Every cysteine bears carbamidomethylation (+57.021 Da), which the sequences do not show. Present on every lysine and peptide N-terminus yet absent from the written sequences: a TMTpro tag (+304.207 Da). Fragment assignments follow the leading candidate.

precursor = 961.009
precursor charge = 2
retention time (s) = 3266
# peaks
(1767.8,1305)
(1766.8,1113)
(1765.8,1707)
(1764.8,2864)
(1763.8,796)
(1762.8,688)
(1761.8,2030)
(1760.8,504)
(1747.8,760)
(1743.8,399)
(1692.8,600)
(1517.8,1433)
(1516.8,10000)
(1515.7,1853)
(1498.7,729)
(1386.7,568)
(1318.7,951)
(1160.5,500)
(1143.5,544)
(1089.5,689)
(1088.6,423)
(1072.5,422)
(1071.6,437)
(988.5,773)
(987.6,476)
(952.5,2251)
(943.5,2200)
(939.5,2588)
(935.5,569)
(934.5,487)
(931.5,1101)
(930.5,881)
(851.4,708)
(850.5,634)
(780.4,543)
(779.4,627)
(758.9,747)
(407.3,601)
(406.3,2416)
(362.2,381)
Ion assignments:
779.4: y7
850.5: y8 +A
987.6: y9 +H
1088.6: y10 +T
1515.7: y15
406.3: b1 +T
934.5: b7
1498.7: y15-NH3
407.3: b1 M+1
Likeliest peptide: TPTGTATHAGGETLFR
ID confidence: probable
Modifications: only the fixed ones
Calculated monoisotopic mass: 1920.0026 Da
Bond coverage: 5 of 15
Taxon: Streptomyces formicae
Observed mass: 1920.003 Da
Order not shown by the fragments: P2-A6, G10-R16

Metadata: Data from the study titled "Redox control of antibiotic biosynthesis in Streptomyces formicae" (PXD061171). The sample analysed here came from Streptomyces formicae. The enzyme used for digestion was trypsin. Peptides were fragmented with CID and the spectra were recorded on Orbitrap Eclipse. Fragment m/z values are accurate only to about 0.5.